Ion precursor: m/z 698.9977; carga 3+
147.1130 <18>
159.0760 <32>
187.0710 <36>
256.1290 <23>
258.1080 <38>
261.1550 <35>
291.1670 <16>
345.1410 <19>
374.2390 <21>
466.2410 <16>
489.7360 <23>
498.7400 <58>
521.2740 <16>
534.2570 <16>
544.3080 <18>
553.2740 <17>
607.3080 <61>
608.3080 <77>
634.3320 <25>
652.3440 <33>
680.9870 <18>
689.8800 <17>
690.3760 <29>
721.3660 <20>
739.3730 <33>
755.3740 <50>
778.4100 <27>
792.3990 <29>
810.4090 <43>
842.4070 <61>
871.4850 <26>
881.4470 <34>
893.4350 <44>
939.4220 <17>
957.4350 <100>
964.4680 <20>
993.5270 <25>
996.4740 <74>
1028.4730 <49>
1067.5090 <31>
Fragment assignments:
| m/z | ion |
|---|---|
| 957.4350 | y8 |
| 608.3080 | y5 |
| 996.4740 | b11 |
| 842.4070 | y7 |
| 498.7400 | b11(2+) |
| 755.3740 | y6 |
| 1028.4730 | y9 |
| 893.4350 | y8-64 |
| 810.4090 | b9 |
| 258.1080 | AAD internal |
| 187.0710 | AD internal |
| 261.1550 | y2 |
| 881.4470 | b10 |
| 739.3730 | b8 |
| 652.3440 | b7 |
| 159.0760 | AS internal |
| 1067.5090 | b12 |
| 792.3990 | b9-18 |
| 778.4100 | y7-64 |
| 634.3320 | b7-18 |
| 489.7360 | b11-18(2+) |
| 374.2390 | y3 |
| 964.4680 | y9-64 |
| 721.3660 | b8-18 |
| 345.1410 | SAAD internal |
| 147.1130 | y1 |
| 544.3080 | y5-64 |
| 939.4220 | y8-18 |
| 553.2740 | b6 |
| 466.2410 | b5 |
| 521.2740 | y4 |
| 534.2570 | b12(2+) |
Best hit: GASLHSVSAADAADSFSM[Oxidation]LNK (prob. 0.99)
Modified residues: oxidation on M18; Monoisotopic mass: 2093.9688 Da; Cleavages seen: 16 of 20; Stretches of unproven order: G1-H5

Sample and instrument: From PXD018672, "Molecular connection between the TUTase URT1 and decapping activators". The sample derives from Arabidopsis thaliana. Cleaved with trypsin.